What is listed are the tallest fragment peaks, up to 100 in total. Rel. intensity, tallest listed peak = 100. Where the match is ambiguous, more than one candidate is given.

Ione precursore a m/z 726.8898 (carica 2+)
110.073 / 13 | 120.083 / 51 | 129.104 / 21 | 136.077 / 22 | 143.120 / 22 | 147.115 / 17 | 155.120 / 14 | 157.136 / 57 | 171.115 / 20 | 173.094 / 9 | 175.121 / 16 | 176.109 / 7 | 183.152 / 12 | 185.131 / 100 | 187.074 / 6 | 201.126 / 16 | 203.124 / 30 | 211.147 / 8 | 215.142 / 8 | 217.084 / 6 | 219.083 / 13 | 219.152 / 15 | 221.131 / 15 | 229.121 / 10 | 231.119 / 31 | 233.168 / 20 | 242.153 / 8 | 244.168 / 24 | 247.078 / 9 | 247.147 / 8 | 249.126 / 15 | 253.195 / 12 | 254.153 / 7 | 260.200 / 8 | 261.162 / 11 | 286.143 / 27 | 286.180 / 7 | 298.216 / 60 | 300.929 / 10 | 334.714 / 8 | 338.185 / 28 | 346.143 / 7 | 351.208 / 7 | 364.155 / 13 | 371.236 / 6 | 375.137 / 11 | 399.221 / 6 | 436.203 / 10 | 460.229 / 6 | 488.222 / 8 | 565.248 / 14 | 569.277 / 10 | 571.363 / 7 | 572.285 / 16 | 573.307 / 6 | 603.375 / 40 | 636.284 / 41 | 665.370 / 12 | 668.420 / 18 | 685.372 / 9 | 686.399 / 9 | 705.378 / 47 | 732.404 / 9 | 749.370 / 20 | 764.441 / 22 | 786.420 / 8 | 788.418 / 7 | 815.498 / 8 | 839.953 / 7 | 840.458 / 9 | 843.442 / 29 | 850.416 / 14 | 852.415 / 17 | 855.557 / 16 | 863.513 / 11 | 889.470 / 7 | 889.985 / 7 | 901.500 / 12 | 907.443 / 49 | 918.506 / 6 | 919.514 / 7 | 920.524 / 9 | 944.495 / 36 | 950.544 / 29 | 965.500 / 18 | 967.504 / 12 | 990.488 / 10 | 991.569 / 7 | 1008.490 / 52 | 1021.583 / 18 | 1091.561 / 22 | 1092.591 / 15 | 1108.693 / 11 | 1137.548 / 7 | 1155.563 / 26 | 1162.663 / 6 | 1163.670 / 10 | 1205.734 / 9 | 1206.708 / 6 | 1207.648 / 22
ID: ALLFTGTIAENM[Oxidation]R
P(correct): 0.99
Alternative assignments: n/a
PTMs: oxidation on M12; Theoretical neutral mass: 1451.7443 Da; Mass error: +14.3 ppm; Matched intensity: 40%; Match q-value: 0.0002; Stretches of unproven order: A1-L2, N11-M12
Identified fragments: 175.12 is y1; 436.20 is y3; 565.25 is y4; 636.28 is y5; 749.37 is y6; 850.42 is y7; 907.44 is y8; 1008.49 is y9; 1155.56 is y10; 185.13 is b2; 298.22 is b3; 572.29 is y5-CH4SO; 685.37 is y6-CH4SO; 786.42 is y7-CH4SO; 843.44 is y8-CH4SO; 944.50 is y9-CH4SO; 990.49 is y9-H2O; 1091.56 is y10-CH4SO; 1137.55 is y10-H2O; 569.28 is y10-H2O(2+); 686.40 is b7-H2O; 157.14 is a2; 286.18 is int. TIA; 120.08 is F immonium

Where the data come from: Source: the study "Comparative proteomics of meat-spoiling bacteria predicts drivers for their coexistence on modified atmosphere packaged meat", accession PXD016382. Recorded for this sample: material: bacterial cells; medium: meat simulation medium; time: exponential growth phase. The protein sample was treated with trypsin for digestion. Fragment spectra were generated by HCD and measured on Q Exactive HF-X.